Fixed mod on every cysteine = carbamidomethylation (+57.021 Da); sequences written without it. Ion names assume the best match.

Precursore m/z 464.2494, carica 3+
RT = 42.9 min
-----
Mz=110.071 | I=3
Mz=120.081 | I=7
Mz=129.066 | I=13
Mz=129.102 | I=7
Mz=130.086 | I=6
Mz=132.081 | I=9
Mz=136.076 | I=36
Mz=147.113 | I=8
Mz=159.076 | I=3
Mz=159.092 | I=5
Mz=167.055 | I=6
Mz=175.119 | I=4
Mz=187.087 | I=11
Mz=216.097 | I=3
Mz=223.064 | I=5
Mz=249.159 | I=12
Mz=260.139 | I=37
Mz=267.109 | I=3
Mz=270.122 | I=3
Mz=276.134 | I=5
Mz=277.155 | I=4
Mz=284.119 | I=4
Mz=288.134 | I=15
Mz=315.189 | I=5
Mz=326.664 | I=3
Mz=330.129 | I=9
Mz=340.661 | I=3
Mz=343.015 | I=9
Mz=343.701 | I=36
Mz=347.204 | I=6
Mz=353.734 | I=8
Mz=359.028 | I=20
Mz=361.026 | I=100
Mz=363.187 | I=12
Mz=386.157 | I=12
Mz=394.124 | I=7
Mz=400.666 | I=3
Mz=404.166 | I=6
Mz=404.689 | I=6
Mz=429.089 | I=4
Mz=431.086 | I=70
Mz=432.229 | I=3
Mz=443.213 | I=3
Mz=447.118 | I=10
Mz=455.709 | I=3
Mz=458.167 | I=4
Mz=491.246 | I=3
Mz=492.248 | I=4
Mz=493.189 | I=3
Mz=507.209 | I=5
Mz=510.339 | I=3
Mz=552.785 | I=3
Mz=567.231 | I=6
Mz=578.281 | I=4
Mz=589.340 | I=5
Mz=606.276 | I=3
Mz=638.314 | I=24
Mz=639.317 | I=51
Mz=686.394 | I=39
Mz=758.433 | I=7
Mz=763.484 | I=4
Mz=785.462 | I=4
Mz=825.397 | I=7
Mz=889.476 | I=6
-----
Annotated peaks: 175.119: y1 +R, 347.204: y3 +TA, 589.340: y4 +K[GG], 686.394: y5 +P, 343.701: y5²⁺, 785.462: y6 +V, 277.155: b2 +LY, 507.209: b4 +DD, 606.276: b5 +V, 249.159: a2, 578.281: a5, 330.129: internal-DDV, 394.124: internal-YDD, 136.076: immonium Y
Peptide call: LYDDVVPK[GG]TAR (confident)
Formula: C61H99N17O20; Calculated monoisotopic mass: 1389.7252 Da; Mass error: +0.8 ppm; Explained intensity: 24%; Backbone bonds with an ion: 7 of 10; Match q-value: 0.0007; Precursor neutral mass: 1389.726 Da; Order not fixed by the main ion series: L1-Y2, T9-A10
Likely interfering peptide: HEHYLASQMGLRPGMK, charge 4, m/z 464.48; its peaks: 147.113: y1, 267.109: b2, 404.166: b3, 432.229: y4, 567.231: b4, 758.433: y7, 889.476: y8

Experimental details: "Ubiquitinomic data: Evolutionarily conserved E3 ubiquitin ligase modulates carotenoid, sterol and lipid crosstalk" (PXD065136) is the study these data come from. Sample from Phaffia rhodozyma. Conditions of this sample: strain: CBS 6938; genotype: wild type; material: cells; time: 12 h culture; extract: K-ε-GG ubiquitin remnant peptide enrichment. The enzyme used for digestion was trypsin. Fragmentation: HCD; instrument: Q Exactive HF-X.